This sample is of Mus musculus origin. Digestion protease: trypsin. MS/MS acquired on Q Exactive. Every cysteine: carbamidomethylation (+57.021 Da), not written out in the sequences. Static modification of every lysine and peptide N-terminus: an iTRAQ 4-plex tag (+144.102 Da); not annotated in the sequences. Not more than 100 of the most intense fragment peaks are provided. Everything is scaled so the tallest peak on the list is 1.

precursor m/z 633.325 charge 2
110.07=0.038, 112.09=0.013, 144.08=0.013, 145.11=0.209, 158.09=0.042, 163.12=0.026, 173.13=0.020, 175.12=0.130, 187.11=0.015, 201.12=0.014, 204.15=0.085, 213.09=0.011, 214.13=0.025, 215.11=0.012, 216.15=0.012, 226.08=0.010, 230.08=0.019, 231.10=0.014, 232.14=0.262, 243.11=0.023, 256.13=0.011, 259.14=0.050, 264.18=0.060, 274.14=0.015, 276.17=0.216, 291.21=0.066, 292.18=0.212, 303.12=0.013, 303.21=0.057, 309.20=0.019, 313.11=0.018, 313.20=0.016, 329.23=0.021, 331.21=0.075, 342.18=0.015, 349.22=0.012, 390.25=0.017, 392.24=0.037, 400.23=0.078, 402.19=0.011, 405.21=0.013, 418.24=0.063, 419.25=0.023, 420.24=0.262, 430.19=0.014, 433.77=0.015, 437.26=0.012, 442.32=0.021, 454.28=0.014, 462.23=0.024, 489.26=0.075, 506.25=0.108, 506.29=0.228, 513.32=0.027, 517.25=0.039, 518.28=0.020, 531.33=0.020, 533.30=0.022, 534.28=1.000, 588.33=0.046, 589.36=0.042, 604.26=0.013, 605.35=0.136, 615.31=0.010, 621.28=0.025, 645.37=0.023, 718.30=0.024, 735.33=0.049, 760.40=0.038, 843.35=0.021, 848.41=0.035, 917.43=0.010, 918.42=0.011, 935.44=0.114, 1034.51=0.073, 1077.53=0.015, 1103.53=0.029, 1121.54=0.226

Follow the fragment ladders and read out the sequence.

The precursor at m/z 633.325 with charge 2+ has a neutral mass of 1264.635 Da.

y ladder, read from the C-terminal end, beginning with water plus a proton (19.018):
y1 175.12: +156.10 = R
y2 276.17: +101.05 = T
y3 405.21: +129.04 = E
y4 506.25: +101.04 = T
y5 621.28: +115.03 = D
y6 735.33: +114.05 = N
y7 848.41: +113.08 = L/I
y8 935.44: +87.03 = S
y9 1034.51: +99.07 = V
The whole peptide (MH+) lies 231.13 above the last y ion, matching S with the terminal +144.10

From a start of one proton (1.007), the b ions read from the N-terminal end:
b1 232.14: +231.13 = S with the terminal +144.10
b2 331.21: +99.07 = V
b3 418.24: +87.03 = S
b4 531.33: +113.09 = L/I
b5 645.37: +114.04 = N
b6 760.40: +115.03 = D

The peptide comes out as SVSLNDTETR, calculated mass 1264.638 Da. These steps cannot tell L from I.

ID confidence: 99%
Labelled peaks: 232.14 b1 | 276.17 y2 | 145.11 cleaved tag | 175.12 y1 | 935.44 y8 | 506.25 y4 | 204.15 a1 | 400.23 b3-H2O | 331.21 b2 | 1034.51 y9 | 418.24 b3 | 303.21 a2 | 259.14 y2-NH3 | 735.33 y6 | 158.09 y1-NH3 | 760.40 b6 | 848.41 y7 | 513.32 b4-H2O | 621.28 y5 | 718.30 y6-NH3 | 645.37 b5 | 531.33 b4 | 390.25 a3 | 313.20 b2-H2O | 430.19 internal SLND | 405.21 y3 | 604.26 y5-NH3 | 112.09 imm R-NH3 | 918.42 y8-NH3 | 917.43 y8-H2O